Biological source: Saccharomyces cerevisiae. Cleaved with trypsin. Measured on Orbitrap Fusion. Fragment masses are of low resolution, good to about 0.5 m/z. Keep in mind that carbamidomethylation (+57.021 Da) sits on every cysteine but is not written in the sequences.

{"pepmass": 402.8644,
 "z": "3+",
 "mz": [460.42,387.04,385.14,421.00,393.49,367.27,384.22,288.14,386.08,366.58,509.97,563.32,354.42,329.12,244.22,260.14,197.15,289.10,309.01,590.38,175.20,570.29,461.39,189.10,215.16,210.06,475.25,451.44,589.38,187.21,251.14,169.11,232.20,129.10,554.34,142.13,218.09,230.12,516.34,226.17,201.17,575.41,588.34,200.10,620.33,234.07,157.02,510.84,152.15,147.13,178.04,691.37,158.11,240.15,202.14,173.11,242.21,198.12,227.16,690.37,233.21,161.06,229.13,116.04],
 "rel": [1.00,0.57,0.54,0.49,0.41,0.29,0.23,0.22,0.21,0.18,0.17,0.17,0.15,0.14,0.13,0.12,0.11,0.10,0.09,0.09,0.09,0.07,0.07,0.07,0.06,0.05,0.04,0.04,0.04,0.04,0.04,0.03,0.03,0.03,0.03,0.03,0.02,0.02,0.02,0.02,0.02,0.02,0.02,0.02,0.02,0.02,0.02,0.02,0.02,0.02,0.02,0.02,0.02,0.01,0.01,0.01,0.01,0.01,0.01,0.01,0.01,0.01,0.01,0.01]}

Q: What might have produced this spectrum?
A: (+27.99)-CVVIHNGSHR (highly likely, 90%)

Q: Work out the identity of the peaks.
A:
  175.20 y1
  189.10 b1
  200.10 y3(2+)
  260.14 a2
  288.14 b2
  354.42 y6(2+)
  367.27 b6-H2O(2+)
  387.04 b3
  460.42 y8(2+)
  509.97 y9(2+)
  570.29 y5